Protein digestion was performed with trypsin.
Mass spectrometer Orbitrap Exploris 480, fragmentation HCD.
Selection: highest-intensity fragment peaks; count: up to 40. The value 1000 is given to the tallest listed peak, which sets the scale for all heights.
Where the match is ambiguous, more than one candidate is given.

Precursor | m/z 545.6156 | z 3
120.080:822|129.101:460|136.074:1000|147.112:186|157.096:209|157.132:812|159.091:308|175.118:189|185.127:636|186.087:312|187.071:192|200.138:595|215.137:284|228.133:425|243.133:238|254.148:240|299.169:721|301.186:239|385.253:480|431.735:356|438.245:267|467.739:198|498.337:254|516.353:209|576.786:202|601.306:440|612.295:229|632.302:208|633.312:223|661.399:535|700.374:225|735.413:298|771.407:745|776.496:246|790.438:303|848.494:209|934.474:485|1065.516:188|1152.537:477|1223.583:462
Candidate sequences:
1) LANIASMYAVYHGPK: 0.99
Modified residues: none; Monoisotopic mass: 1633.8286 Da; Precursor mass error: -2.2 ppm; Matched intensity: 60%; Neutral mass: 1633.825 Da; Termini: one end was not made by the enzyme
Peak assignments:
120.080:822 = ?|129.101:460 = y1-H2O|136.074:1000 = immonium Y|147.112:186 = y1|157.096:209 = ?|157.132:812 = a2|159.091:308 = ?|175.118:189 = ?|185.127:636 = b2|186.087:312 = internal AN|187.071:192 = ?|200.138:595 = internal NI-CO|215.137:284 = ?|228.133:425 = internal NI|243.133:238 = ?|254.148:240 = ?|299.169:721 = b3|301.186:239 = y3|385.253:480 = ?|431.735:356 = ?|438.245:267 = y4|467.739:198 = y8(2+)|498.337:254 = ?|516.353:209 = ?|576.786:202 = ?|601.306:440 = y5|612.295:229 = y11(2+)|632.302:208 = ?|633.312:223 = ?|661.399:535 = ?|700.374:225 = y6|735.413:298 = ?|771.407:745 = y7|776.496:246 = ?|790.438:303 = ?|848.494:209 = ?|934.474:485 = y8|1065.516:188 = y9|1152.537:477 = y10|1223.583:462 = y11